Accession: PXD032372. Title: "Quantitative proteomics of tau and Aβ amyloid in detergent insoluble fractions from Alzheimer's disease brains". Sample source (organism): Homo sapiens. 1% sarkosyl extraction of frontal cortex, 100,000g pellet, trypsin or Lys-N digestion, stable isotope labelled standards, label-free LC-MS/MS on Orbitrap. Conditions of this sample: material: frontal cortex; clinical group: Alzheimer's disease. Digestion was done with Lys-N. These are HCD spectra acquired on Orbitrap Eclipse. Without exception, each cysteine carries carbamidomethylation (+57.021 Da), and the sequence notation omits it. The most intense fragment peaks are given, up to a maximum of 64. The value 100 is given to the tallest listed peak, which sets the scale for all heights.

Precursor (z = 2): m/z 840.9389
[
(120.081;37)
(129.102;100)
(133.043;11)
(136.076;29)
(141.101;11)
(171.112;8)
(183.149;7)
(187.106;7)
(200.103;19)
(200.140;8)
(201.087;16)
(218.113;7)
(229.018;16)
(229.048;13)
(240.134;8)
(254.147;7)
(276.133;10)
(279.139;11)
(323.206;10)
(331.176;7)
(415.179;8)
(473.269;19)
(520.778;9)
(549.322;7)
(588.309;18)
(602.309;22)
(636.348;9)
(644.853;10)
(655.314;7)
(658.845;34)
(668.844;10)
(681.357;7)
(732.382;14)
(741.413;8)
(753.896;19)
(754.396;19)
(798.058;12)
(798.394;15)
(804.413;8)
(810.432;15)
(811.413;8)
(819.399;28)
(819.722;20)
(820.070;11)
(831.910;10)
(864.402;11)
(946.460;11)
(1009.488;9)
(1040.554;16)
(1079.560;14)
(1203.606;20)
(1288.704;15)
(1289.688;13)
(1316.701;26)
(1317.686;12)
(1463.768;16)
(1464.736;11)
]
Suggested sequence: KLRLNDGNEYLFQA [90%]
Molecular formula: C75H117N21O23
Calculated mass: 1679.8631 Da
Precursor error: +0.1 ppm
Intensity explained: 33%
Bonds covered: 4 of 13
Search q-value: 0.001
Measured neutral mass: 1679.863 Da
Residues whose order the peaks leave open: K1-E9, Q13-A14
Marked peaks: 218.113 = y2, 1040.554 = b9, 520.778 = b9 2+, 1203.606 = b10, 602.309 = b10 2+, 1316.701 = b11, 658.845 = b11 2+, 1463.768 = b12, 732.382 = b12 2+, 200.103 = y2-H2O, 201.087 = y2-NH3, 1288.704 = a11, 120.081 = F immonium, 136.076 = Y immonium